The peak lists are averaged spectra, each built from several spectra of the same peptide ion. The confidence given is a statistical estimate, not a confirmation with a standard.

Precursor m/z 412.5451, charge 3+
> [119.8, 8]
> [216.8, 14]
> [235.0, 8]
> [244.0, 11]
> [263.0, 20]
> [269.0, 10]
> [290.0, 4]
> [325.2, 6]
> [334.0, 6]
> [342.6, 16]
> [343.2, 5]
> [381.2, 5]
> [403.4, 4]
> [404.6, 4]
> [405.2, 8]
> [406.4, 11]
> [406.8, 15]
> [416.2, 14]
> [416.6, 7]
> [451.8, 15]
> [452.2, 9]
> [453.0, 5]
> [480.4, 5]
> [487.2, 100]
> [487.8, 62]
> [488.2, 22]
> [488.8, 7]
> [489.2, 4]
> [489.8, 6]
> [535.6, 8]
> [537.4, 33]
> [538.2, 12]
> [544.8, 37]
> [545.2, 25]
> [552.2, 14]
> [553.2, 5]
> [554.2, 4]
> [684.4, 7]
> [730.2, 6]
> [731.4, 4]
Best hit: FDAAFFGVHPK, confident
Mods: none | Bonds covered: 9 of 10
Peak identities: 487.2 is y9²⁺, 544.8 is y10²⁺, 537.4 is y5, 263.0 is b2, 342.6 is y6²⁺, 406.8 is prec-H2O³⁺, 451.8 is y8²⁺, 416.2 is y7²⁺, 552.2 is b5, 244.0 is y2, 269.0 is y5²⁺, 235.0 is a2, 405.2 is b4, 684.4 is y6, 381.2 is y3, 553.2 is b5 iso1, 480.4 is y4

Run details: Biological source: Danio rerio. The method of fragmentation was CID. Fragment masses are of low resolution, good to about 0.5 m/z.